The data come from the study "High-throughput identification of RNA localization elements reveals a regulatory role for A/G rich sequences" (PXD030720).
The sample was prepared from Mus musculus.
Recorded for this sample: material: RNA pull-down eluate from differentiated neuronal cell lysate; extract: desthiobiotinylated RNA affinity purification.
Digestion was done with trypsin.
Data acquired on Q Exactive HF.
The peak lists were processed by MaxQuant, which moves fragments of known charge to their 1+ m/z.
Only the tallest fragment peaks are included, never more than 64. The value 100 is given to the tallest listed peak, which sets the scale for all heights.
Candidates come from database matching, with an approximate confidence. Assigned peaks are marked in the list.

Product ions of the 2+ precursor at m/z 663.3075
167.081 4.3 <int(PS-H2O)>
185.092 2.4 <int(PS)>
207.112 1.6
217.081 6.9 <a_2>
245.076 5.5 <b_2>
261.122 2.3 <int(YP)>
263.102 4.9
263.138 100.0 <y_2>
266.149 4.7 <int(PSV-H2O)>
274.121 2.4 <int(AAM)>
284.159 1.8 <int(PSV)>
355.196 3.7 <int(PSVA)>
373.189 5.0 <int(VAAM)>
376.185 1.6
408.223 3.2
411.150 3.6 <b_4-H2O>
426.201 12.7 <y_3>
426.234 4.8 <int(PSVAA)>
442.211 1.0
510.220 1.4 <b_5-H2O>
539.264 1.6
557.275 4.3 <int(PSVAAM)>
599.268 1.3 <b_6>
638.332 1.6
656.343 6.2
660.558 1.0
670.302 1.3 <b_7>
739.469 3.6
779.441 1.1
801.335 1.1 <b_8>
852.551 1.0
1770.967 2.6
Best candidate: DEPSVAAMVYPF
Reliability: 99%
Close rivals: none
Modifications: none
Molecular formula: C61H88N12O19S
Calculated mass: 1324.6009 Da
Explained intensity: 85%
Backbone bonds with an ion: 6 of 11
Protein match: ATP-citrate synthase (Acly, Q91V92)
Protein positions: 512-523
Order not shown by the fragments: D1-E2, P3-A6, P11-F12